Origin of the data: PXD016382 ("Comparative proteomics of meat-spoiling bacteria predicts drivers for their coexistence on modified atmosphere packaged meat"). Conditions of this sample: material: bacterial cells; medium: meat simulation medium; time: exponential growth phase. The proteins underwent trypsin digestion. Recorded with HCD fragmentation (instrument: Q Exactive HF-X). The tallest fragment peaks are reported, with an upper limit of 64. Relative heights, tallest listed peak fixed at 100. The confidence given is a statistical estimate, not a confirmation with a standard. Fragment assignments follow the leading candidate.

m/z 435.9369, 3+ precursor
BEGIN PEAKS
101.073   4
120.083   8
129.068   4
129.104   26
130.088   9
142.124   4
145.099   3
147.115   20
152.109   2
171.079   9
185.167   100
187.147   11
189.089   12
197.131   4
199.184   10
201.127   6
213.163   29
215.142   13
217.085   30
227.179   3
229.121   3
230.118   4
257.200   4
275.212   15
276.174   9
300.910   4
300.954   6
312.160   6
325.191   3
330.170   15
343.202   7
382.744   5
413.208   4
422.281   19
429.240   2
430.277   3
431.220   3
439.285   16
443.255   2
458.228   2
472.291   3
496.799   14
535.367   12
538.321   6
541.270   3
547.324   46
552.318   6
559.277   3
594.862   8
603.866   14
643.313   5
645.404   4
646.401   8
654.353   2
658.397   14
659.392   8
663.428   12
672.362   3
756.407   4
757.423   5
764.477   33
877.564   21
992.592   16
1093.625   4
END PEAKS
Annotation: 147.115 -> y1; 275.212 -> y2; 422.281 -> y3; 535.367 -> y4; 663.428 -> y5; 764.477 -> y6; 382.744 -> y6++; 877.564 -> y7; 439.285 -> y7++; 992.592 -> y8; 496.799 -> y8++; 547.324 -> y9++; 603.866 -> y10++; 213.163 -> b2; 429.240 -> b4; 129.104 -> y1-H2O; 130.088 -> y1-NH3; 257.200 -> y2-H2O; 646.401 -> y5-NH3; 430.277 -> y7-H2O++; 538.321 -> y9-H2O++; 594.862 -> y10-H2O++; 185.167 -> a2; 187.147 -> int(LT-CO); 189.089 -> int(TD-CO); 197.131 -> int(LT-H2O); 201.127 -> int(DL-CO); 215.142 -> int(LT); 217.085 -> int(TD); 229.121 -> int(DL); 230.118 -> int(TQ); 276.174 -> int(FK); 312.160 -> int(LTD-H2O); 325.191 -> int(LTQ-H2O); 330.170 -> int(LTD); 343.202 -> int(LTQ); 431.220 -> int(TDLT); 443.255 -> int(LTDL); 458.228 -> int(DLTQ); 101.073 -> Q immonium; 120.083 -> F immonium
Ranked matches: {"VLTDLTQIFKK": 0.99}
Modified residues: none; Monoisotopic mass: 1304.7704 Da; Error: +14.1 ppm; Bond coverage: 10 of 10; Stretches of unproven order: none